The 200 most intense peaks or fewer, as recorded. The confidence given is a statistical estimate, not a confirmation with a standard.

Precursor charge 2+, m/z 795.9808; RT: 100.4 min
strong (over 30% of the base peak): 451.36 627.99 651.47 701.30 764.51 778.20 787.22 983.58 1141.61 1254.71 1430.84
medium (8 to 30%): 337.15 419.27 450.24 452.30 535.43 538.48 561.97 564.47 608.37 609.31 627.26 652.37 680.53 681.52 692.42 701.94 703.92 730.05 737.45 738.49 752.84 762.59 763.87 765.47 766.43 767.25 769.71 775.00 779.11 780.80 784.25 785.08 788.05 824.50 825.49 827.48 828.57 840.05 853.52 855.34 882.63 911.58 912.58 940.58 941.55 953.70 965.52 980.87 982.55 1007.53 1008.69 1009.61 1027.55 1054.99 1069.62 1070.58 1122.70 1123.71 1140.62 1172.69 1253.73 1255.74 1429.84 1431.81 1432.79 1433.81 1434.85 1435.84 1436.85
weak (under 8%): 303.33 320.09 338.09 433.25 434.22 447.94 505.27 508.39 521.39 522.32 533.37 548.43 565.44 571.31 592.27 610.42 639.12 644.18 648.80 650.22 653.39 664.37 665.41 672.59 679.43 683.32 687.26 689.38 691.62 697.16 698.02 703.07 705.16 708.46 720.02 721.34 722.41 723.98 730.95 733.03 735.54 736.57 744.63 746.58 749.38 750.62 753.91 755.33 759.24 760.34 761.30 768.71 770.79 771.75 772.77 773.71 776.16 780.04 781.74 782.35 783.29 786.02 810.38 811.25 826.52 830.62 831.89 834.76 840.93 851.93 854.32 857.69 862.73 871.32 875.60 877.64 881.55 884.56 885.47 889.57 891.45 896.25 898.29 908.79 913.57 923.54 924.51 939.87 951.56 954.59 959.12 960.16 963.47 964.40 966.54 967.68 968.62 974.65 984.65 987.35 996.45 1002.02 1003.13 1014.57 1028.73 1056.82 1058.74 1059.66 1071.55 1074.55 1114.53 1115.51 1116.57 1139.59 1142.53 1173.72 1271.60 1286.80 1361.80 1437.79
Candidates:
1) [TMTpro]-NNFFLSLK[TMTpro], probability 99%
Modifications: a TMTpro tag on the N-terminus and a TMTpro tag on K8
Chemical formula: C63[13C]14H121N13[15N]4O18
Monoisotopic mass: 1589.9427 Da
Precursor error: +2.8 ppm
Matched intensity: 24%
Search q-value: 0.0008
Taxon: Rattus norvegicus
Neutral mass: 1589.947 Da
Ions assigned:
* 419.27 = b1
* 451.36 = y1
* 452.30 = y1 isotope
* 533.37 = b2
* 564.47 = y2
* 565.44 = y2 isotope
* 651.47 = y3
* 680.53 = b3
* 681.52 = b3 isotope
* 746.58 = y4-H2O
* 764.51 = y4
* 765.47 = y4 isotope
* 787.22 = parent-H2O^2
* 827.48 = b4
* 828.57 = b4 isotope
* 911.58 = y5
* 912.58 = y5 isotope
* 923.54 = b5-NH3
* 940.58 = b5
* 941.55 = b5 isotope
* 1027.55 = b6
* 1028.73 = b6 isotope
* 1058.74 = y6
* 1059.66 = y6 isotope
* 1122.70 = b7-H2O
* 1140.62 = b7
* 1172.69 = y7
* 1173.72 = y7 isotope

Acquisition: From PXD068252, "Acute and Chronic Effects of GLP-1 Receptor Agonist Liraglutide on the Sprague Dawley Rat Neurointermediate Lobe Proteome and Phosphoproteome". The specimen is from Rattus norvegicus. Experimental condition: material: neurointermediate lobe of pituitary; strain: Sprague Dawley; fraction: 10. Proteolysis was carried out with trypsin. The instrument in this experiment was Orbitrap Fusion Lumos; ions were fragmented by CID. MS2 resolution: low (0.5 m/z tolerance).